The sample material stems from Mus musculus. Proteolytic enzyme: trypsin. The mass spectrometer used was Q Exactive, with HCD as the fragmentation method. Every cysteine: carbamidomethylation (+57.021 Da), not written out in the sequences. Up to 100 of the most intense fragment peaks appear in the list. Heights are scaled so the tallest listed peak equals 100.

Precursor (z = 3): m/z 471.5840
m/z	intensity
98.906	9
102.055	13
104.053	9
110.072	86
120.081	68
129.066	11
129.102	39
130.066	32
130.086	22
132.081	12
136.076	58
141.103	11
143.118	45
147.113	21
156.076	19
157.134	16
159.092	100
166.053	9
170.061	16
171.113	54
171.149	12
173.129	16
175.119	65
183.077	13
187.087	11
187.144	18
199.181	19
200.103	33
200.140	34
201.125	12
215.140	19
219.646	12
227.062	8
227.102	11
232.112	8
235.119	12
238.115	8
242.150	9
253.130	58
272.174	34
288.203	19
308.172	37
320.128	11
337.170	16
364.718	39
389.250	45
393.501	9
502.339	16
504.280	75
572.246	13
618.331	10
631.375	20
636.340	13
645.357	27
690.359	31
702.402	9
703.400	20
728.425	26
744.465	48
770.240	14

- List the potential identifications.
  LGHLQSSWDTLR [high, 99%]

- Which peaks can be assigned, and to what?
  159.092 immonium W
110.072 immonium H
504.280 y4
175.119 y1
171.113 b2
389.250 y3
143.118 a2
308.172 b3
690.359 y5
288.203 y2
337.170 y5-NH3 2+
636.340 b6
618.331 b6-H2O